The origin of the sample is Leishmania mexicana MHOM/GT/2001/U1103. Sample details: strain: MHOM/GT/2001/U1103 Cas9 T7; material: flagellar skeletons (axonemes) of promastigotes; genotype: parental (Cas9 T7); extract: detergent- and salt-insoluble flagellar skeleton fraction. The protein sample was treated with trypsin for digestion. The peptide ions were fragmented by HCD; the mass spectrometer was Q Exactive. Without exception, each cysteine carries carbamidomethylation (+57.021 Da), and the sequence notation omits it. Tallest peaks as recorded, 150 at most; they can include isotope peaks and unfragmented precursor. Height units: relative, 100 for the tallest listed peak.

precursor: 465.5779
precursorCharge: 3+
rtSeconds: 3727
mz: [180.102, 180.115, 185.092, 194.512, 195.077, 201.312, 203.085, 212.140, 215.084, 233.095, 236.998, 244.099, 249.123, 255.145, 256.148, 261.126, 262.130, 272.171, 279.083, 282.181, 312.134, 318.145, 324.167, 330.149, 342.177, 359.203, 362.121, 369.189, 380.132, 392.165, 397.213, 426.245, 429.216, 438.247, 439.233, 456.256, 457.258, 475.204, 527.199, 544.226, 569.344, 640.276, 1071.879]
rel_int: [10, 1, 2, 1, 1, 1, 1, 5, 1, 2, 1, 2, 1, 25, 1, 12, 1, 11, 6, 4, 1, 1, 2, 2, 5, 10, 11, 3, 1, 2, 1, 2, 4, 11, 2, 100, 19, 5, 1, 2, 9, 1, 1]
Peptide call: IM[Oxidation]MTFSVIPSPR (almost certain)
Formula: C62H103N15O17S2; Calculated monoisotopic mass: 1393.7098 Da; Mass error: +1.5 ppm; Share of listed intensity explained: 89%; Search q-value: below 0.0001
Peak identities: 180.10 -> y3 2+, 185.09 -> int(PS), 215.08 -> int(MT-H2O), 233.10 -> int(MT), 249.12 -> int(TF), 255.15 -> y2-NH3, 256.15 -> y2-NH3 isotope, 261.13 -> b2, 262.13 -> b2 isotope, 272.17 -> y2, 279.08 -> int(M[Oxidation]M), 342.18 -> y3-NH3, 359.20 -> y3, 362.12 -> int(M[Oxidation]MT-H2O), 380.13 -> int(M[Oxidation]MT), 392.17 -> b3, 429.22 -> b4-CH4SO, 438.25 -> y4-H2O, 439.23 -> y4-NH3, 456.26 -> y4, 457.26 -> y4 isotope, 475.20 -> b4-H2O, 527.20 -> int(M[Oxidation]MTF), 569.34 -> y5, 640.28 -> b5